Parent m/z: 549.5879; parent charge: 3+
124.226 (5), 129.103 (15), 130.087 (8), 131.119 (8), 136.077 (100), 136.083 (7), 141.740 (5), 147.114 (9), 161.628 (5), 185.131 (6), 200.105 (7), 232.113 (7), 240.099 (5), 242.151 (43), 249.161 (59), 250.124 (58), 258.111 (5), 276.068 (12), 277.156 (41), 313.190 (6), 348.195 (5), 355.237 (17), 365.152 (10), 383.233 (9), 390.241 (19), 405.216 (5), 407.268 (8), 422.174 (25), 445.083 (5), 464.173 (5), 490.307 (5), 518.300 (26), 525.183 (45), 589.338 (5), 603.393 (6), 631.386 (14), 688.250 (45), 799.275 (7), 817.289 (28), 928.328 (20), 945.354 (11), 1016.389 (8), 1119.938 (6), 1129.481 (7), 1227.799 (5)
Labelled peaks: 147.114 y1; 250.124 y2; 365.152 y3; 422.174 y4; 525.183 y5; 688.250 y6; 817.289 y7; 945.354 y8; 1016.389 y9; 1129.481 y10; 277.156 b2; 390.241 b3; 518.300 b4; 631.386 b5; 129.103 y1-H2O; 130.087 y1-NH3; 232.113 y2-H2O; 799.275 y7-H2O; 928.328 y8-NH3; 464.173 y8-H2O++; 249.161 a2; 490.307 a4; 603.393 a5; 185.131 int LA; 200.105 int AQ; 240.099 int QE-H2O; 242.151 int LQ; 258.111 int QE; 276.068 int CGD; 313.190 int QLA; 355.237 int ILQ; 136.077 imm. Y
Proposed peptide: YILQLAQEYCGDCK, probability 0.99
Formula: C72H111N17O23S2; Monoisotopic mass: 1645.7480 Da; Mass error: -3.7 ppm; Share of listed intensity explained: 90%; Cleavages seen: 12 of 13

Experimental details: Enzyme used for proteolysis: trypsin. The fragmentation method was HCD, and the measurements were made on Orbitrap Exploris 480.